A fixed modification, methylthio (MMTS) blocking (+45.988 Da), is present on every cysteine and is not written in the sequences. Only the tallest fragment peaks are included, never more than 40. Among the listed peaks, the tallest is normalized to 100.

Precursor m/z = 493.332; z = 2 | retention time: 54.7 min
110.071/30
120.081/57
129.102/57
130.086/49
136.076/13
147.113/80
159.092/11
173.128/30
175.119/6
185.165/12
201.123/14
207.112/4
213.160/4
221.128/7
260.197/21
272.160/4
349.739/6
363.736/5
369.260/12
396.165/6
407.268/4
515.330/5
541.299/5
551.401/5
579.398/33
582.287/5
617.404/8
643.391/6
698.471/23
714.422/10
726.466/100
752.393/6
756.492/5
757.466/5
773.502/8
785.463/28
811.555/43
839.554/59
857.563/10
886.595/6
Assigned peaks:
147.113 → y1+ +K
260.197 → y2+ +L
407.268 → y3+ +F
617.404 → y5+ +PI
773.502 → y6+ +R
886.595 → y7+ +I
213.160 → b2+ +VI
369.260 → b3+ +R
579.398 → b5+ +PI
726.466 → b6+ +F
363.736 → b6++
839.554 → b7+ +L
129.102 → y1-H2O+
130.086 → y1-NH3+
185.165 → a2+
551.401 → a5+
698.471 → a6+
811.555 → a7+
120.081 → imm F
Interpretation: VIRPIFLK, 0.50 or VIRPLFLK, 0.50
Neutral mass: 984.649 Da

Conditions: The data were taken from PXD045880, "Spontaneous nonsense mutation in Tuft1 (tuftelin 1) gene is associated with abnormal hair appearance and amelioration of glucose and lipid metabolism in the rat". Sample organism: Rattus norvegicus. Protease used: trypsin. Mass spectrometer: Orbitrap Exploris 480. Fragmentation method: HCD.